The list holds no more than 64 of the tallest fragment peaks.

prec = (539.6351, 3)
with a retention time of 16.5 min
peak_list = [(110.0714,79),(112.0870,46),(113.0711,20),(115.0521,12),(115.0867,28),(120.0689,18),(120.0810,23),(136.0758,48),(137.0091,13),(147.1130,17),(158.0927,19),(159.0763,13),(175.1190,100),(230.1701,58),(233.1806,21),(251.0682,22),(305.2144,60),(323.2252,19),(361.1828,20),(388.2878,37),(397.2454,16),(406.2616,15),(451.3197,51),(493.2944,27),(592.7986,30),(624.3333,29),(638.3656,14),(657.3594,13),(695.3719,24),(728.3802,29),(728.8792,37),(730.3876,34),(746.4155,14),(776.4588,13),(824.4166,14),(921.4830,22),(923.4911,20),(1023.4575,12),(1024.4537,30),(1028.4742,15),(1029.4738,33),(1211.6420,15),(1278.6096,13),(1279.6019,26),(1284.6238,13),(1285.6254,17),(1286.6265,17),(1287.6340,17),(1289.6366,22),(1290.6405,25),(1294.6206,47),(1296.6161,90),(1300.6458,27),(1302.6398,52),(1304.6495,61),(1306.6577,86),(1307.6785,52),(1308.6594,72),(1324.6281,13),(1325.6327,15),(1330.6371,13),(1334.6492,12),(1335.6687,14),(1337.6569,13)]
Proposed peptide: (+304.21)-TSMAEGERK(+304.21) 90%
Elemental formula: C55[13C]14H119N15[15N]4O22S
Intensity explained: 16%
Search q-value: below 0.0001
From protein: DNA-directed RNA polymerases I and III subunit RPAC2 (POLR1D, P0DPB6)
Position in protein: 16-24
Order not shown by the fragments: G6-R8
Fragment ions: 112.0870 -> immonium R-17, 305.2144 -> intact tag, 397.2454 -> y4^2, 406.2616 -> b1, 451.3197 -> y1, 493.2944 -> b2, 624.3333 -> b3, 695.3719 -> b4, 776.4588 -> y4-17, 824.4166 -> b5, 1211.6420 -> y8

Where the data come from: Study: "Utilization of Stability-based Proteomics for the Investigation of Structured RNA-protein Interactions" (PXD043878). The sample originates from Homo sapiens. Recorded for this sample: strain: LNCaP; material: nuclear lysate. Cleavage enzyme: trypsin. Instrument and fragmentation method: Orbitrap Exploris 480, HCD.